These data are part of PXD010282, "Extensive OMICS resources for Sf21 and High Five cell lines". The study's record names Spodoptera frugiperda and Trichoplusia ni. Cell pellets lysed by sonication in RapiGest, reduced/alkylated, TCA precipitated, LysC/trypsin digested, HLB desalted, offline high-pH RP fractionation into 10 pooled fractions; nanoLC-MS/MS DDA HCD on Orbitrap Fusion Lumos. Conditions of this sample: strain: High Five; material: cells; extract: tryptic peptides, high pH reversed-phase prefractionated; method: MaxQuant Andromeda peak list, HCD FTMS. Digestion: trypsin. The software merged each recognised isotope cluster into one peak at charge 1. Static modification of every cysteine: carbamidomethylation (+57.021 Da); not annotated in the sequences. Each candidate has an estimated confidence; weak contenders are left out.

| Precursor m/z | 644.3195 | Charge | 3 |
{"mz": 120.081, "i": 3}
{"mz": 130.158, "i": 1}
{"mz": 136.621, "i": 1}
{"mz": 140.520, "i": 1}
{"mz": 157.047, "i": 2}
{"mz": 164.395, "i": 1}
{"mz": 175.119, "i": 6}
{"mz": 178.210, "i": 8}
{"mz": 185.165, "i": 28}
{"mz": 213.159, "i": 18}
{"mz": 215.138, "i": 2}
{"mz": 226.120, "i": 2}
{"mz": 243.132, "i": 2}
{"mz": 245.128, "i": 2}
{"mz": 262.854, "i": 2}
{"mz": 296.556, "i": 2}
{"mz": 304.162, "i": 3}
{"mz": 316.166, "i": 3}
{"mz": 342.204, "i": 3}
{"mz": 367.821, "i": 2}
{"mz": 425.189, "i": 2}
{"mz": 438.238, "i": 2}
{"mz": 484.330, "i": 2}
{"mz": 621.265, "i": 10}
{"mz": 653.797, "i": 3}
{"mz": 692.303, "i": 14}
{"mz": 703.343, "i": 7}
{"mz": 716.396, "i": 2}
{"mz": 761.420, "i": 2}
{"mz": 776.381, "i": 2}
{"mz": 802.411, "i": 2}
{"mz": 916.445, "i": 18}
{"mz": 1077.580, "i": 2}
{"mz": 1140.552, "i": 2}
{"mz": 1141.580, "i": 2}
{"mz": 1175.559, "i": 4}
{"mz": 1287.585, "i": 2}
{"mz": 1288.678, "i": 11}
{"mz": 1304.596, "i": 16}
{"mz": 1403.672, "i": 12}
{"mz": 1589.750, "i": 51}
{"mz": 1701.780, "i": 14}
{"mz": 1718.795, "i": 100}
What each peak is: 175.12 = y1; 304.16 = y2; 621.27 = y5; 692.30 = y6; 1175.56 = y11; 1304.60 = y12; 1403.67 = y13; 1589.75 = y14; 1718.80 = y15; 916.45 = y16++; 213.16 = b2; 342.20 = b3; 1287.59 = y12-NH3; 1701.78 = y15-NH3; 185.17 = a2
Candidate sequences: {"VLEWVERNGGVAGMEER": 0.99}
Molecular formula: C82H131N25O27S
Precursor error: -0.0 ppm
Matched intensity: 80%
Backbone bonds with an ion: 10 of 16
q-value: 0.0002
Protein's organism: Trichoplusia ni